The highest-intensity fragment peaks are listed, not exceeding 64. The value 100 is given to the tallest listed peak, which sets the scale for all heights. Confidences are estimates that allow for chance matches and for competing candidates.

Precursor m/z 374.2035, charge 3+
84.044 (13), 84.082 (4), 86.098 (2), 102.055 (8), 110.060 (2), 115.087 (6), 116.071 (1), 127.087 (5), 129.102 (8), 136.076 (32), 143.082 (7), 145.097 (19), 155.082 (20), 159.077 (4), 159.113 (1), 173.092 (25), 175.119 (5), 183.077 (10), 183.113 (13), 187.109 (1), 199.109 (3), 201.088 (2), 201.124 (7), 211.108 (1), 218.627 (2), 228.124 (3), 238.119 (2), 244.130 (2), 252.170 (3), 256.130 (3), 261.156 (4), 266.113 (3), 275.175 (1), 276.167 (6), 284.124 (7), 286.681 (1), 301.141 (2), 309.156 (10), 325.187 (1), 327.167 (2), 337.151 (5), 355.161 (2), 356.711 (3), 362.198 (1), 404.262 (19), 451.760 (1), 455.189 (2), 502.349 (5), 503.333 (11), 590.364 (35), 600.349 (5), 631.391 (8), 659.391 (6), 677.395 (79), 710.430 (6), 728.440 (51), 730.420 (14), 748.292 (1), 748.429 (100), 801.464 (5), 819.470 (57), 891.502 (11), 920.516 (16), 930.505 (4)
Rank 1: EATAASSVKTR
Probability: 0.99
Other possibilities: n/a
Calculated mass: 1119.5884 Da | Backbone bonds with an ion: 9 of 10 | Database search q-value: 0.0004 | Species: Homo sapiens | Measured neutral mass: 1119.589 Da | Order not shown by the fragments: E1-A2
What each peak is:
84.044 13 immonium E-H2O
84.082 4 immonium K-NH3
86.098 2 none
102.055 8 a1
110.060 2 none
115.087 6 internal-AA-CO
116.071 1 none
127.087 5 none
129.102 8 none
136.076 32 none
143.082 7 internal-AA
145.097 19 none
155.082 20 none
159.077 4 internal-AS
159.113 1 internal-SV-CO
173.092 25 a2
175.119 5 y1
183.077 10 b2-H2O
183.113 13 none
187.109 1 internal-SV
199.109 3 none
201.088 2 b2
201.124 7 none
211.108 1 none
218.627 2 none
228.124 3 none
238.119 2 none
244.130 2 internal-ATA
252.170 3 y4²⁺
256.130 3 none
261.156 4 none
266.113 3 none
275.175 1 none
276.167 6 y2
284.124 7 b3-H2O
286.681 1 y5-H2O²⁺
301.141 2 none
309.156 10 none
325.187 1 none
327.167 2 none
337.151 5 none
355.161 2 b4-H2O
356.711 3 none
362.198 1 none
404.262 19 y3
451.760 1 y9-H2O²⁺
455.189 2 none
502.349 5 none
503.333 11 y4
590.364 35 y5
600.349 5 none
631.391 8 none
659.391 6 y6-H2O
677.395 79 y6
710.430 6 none
728.440 51 none
730.420 14 y7-H2O
748.292 1 none
748.429 100 y7
801.464 5 y8-H2O
819.470 57 y8
891.502 11 none
920.516 16 y9
930.505 4 none

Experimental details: Species: Homo sapiens. Note that the peptides were measured with no protease digestion. Data acquired on orbitrap.